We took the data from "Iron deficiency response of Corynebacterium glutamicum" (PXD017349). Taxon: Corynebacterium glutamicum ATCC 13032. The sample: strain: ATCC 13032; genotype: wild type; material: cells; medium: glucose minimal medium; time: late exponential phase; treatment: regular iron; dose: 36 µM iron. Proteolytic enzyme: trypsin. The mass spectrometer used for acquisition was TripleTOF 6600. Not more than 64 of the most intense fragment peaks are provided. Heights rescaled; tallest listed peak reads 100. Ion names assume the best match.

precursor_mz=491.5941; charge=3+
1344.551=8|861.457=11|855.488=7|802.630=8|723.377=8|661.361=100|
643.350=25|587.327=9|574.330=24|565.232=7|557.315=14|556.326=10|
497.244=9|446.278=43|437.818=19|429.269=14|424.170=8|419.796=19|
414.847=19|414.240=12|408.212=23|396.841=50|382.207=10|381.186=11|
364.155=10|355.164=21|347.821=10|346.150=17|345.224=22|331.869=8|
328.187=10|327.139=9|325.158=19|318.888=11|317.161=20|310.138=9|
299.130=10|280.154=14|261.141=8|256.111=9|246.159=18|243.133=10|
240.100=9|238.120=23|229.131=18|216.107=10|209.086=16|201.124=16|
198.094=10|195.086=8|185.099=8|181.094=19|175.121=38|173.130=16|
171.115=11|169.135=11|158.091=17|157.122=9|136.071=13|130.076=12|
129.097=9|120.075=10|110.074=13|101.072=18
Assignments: Imm-Q = 101.07, y(1)-NH3 = 158.09, y(1) = 175.12, y(2)-NH3 = 229.13, b(2) = 243.13, y(2) = 246.16, y(3) = 345.22, y(4) = 446.28, b(5)-H2O = 497.24, y(5)-H2O = 556.33, y(5) = 574.33, y(6)-H2O = 643.35, y(6) = 661.36
Assignment: LEQSGPTVSQTVAR
Reliability: 99%
Molecular formula: C61H105N19O23
Precursor mass error: -1.8 ppm
Protein match: Diphtheria toxin repressor (dtxR, Q8NP95)
Protein positions: 34-47
Taxon: Corynebacterium glutamicum
Order taken from the database: L1-E2, Q3-V8